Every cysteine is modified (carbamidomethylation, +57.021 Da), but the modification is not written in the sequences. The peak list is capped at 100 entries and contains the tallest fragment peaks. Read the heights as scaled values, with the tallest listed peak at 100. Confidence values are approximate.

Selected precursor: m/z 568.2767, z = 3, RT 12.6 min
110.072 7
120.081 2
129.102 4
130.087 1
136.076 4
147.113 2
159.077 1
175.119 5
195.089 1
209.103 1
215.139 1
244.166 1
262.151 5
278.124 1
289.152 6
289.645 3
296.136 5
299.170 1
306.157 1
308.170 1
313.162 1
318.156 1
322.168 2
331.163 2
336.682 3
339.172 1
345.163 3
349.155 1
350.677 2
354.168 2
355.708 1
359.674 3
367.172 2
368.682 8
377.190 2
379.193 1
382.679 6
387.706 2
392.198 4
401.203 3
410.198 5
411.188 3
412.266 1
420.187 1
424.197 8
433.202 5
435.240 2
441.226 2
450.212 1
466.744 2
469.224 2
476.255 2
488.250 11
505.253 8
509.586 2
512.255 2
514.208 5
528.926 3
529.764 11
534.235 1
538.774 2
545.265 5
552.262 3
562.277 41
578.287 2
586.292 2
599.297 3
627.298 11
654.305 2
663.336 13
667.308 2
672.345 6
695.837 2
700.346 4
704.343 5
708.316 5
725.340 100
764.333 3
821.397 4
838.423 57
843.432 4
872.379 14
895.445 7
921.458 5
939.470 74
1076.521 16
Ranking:
1. TGHAM(+15.99)LHTLYGQAMR	99%
Calculated monoisotopic mass: 1701.8079 Da
Precursor mass error: +0.2 ppm
Share of listed intensity explained: 71%
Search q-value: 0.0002
From protein: Succinate dehydrogenase [ubiquinone] flavoprotein subunit, mitochondrial (PPAR00522_LOCUS1263, A0A7S0UQ10)
Position in protein: 170-184
Measured neutral mass: 1701.808 Da
Order taken from the database: T1-G2
Fragment matches: Imm-H at 110.072; Imm-Y at 136.076; b2 at 159.077; y1 at 175.119; int. GH at 195.089; int. HA at 209.103; int. TL at 215.139; b3-H2O at 278.124; b3 at 296.136; y2 at 306.157; b4 at 367.172; y3 at 377.190; b7^2 at 382.679; int. YGQA at 420.187; b8-H2O^2 at 424.197; b8^2 at 433.202; b5-CH4SO at 450.212; int. HAM(+15.99)L at 469.224; y4 at 505.253; b5 at 514.208; y9-H2O^2 at 529.764; y9^2 at 538.774; y5 at 562.277; a6 at 599.297; b6 at 627.298; y12-CH4SO^2 at 672.345; y12-NH3^2 at 695.837; y12^2 at 704.343; y6-NH3 at 708.316; y6 at 725.340; y7-NH3 at 821.397; y7 at 838.423; y8-H2O at 921.458; y8 at 939.470; y9 at 1076.521

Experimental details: organism=Polytomella sp. SAG 198.80. The sample: strain: SAG 198.80; material: cells; medium: HBP medium with butyrate (1 gC/L); time: exponential growth phase. Digestion protease: trypsin. Recorded on Q Exactive HF.